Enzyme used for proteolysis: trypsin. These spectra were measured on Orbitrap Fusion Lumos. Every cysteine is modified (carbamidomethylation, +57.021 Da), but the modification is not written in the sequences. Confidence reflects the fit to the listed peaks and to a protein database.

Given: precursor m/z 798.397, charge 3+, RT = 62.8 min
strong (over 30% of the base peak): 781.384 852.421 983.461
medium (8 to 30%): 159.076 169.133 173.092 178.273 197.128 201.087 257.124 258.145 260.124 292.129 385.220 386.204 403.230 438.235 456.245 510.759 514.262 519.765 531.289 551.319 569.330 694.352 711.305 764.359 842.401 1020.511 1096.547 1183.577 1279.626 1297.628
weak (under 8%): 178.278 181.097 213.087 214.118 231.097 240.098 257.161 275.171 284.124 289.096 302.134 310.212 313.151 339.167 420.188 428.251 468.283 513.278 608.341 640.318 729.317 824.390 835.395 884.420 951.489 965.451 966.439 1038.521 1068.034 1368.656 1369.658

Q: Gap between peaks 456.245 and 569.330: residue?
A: That is a gap of 113.085, so it matches leucine or isoleucine (L/I) (residue mass 113.084).

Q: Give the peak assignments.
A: 159.08 = b2+ | 169.13 = internal-PV-CO | 173.09 = internal-AT | 197.13 = internal-PV | 257.12 = internal-QQ | 257.16 = y2-H2O+ | 258.15 = y2-NH3+ | 260.12 = b3+ | 275.17 = y2+ | 292.13 = internal-YQ | 310.21 = internal-PVL | 339.17 = b4-H2O+ | 385.22 = y3-H2O+ | 386.20 = y3-NH3+ | 403.23 = y3+ | 420.19 = internal-YQQ | 428.25 = a5+ | 438.24 = b5-H2O+ | 456.25 = b5+ | 513.28 = y4-H2O+ | 514.26 = y4-NH3+ | 531.29 = y4+ | 551.32 = b6-H2O+ | 569.33 = b6+ | 608.34 = b7-H2O+ | 694.35 = y5+ | 764.36 = y6-NH3+ | 781.38 = y6+ | 835.40 = y7-NH3+ | 852.42 = y7+ | 884.42 = y16++ | 965.45 = y8-H2O+ | 966.44 = y8-NH3+ | 983.46 = y8+ | 1183.58 = y10+ | 1279.63 = b14-H2O+ | 1297.63 = b14+ | 1368.66 = y12+ | 1369.66 = y12+ M+1

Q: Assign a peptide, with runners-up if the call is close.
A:
* SATPVLGPNSTANSIMASYQQQK (confidence 0.99)

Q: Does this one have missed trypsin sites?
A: No missed sites.

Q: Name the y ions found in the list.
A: y2, y3, y4, y5, y6, y7, y8, y10, y12 and y16.

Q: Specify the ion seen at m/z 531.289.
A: Assignment for m/z 531.289: y4+, i.e. the last 4 residues (QQQK), charge 1+.